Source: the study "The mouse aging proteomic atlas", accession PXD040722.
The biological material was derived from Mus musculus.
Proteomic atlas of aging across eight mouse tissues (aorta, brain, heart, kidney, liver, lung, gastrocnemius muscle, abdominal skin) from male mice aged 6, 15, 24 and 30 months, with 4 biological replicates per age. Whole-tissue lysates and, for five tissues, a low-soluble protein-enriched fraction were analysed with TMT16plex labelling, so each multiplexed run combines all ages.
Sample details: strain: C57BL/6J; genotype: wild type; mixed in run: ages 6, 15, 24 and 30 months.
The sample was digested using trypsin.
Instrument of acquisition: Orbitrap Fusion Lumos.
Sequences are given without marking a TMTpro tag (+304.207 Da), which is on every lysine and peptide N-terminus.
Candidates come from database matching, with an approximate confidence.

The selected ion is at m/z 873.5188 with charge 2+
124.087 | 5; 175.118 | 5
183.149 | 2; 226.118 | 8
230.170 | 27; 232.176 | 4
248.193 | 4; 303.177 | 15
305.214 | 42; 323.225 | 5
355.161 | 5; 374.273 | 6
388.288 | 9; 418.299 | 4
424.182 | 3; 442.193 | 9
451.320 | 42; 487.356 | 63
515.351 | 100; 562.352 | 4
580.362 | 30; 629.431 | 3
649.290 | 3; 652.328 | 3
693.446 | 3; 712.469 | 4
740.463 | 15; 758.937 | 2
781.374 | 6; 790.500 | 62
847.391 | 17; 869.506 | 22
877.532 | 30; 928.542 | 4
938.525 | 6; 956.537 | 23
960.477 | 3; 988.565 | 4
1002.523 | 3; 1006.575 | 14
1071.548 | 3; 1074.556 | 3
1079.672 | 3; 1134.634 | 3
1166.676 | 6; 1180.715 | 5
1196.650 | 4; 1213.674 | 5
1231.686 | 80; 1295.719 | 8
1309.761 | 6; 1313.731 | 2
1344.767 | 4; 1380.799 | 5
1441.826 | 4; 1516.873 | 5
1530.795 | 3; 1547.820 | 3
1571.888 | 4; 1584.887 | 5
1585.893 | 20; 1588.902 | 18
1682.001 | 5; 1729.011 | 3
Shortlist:
  PLPQESPIEK 99%
Molecular formula: C67[13C]14H134N14[15N]4O23
Monoisotopic mass: 1745.0220 Da
Precursor mass error: +0.6 ppm
Cleavages seen: 9 of 9
Protein: Amine oxidase [copper-containing] 3 (Aoc3, O70423)
Location: 614-623
Taxon: Mus musculus
Order not fixed by the main ion series: none
Annotation: int. PQ 226.12, intact tag 305.21, int. PQE 355.16, a1+ 374.27, int. PQES 442.19, y1+ 451.32, a2+ 487.36, b2+ 515.35, y2-H2O+ 562.35, y2+ 580.36, int. PQESPI 652.33, y3+ 693.45, a4+ 712.47, b4+ 740.46, y4+ 790.50, b5+ 869.51, y5+ 877.53, a6+ 928.54, b6-H2O+ 938.53, b6+ 956.54, y6-H2O+ 988.57, y6+ 1006.58, y7+ 1134.63, b8+ 1166.68, y8-H2O+ 1213.67, y8+ 1231.69, b9+ 1295.72, y9+ 1344.77